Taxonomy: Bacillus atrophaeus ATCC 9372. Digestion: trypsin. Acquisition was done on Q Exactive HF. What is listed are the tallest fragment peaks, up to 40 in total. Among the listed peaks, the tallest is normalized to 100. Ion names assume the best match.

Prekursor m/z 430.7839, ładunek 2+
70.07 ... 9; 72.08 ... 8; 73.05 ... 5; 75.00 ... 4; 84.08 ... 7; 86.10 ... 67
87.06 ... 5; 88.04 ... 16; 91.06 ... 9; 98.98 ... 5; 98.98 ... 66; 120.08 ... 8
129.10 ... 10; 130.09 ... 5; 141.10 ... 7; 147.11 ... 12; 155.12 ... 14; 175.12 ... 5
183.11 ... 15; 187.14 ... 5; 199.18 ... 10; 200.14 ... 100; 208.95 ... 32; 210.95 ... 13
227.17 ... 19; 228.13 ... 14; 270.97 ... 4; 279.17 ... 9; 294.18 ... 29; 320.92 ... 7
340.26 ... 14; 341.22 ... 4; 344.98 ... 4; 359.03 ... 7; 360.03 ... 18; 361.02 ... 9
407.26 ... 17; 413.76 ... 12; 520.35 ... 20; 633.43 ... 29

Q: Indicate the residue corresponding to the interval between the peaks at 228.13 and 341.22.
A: Peak-to-peak difference 113.09; matches leucine or isoleucine (L/I), residue mass 113.08.

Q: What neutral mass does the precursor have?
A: It comes to 859.553 Da, via (m/z − 1.00728) × 2.

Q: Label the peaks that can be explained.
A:
  147.11 y1 +K
  294.18 y2 +F
  407.26 y3 +L
  520.35 y4 +L
  633.43 y5 +I
  228.13 b2 +NI
  341.22 b3 +I
  129.10 y1-H2O
  130.09 y1-NH3
  87.06 a1
  200.14 a2
  199.18 int II-CO
  227.17 int II
  340.26 int IIL
  84.08 imm(K-NH3)
  86.10 imm(L/I)
  120.08 imm(F)

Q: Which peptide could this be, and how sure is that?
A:
* NIILLFK, 99%

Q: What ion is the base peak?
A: At m/z 200.14 the ion is a2, which denotes the first 2 residues (NI), charge 1+, minus CO.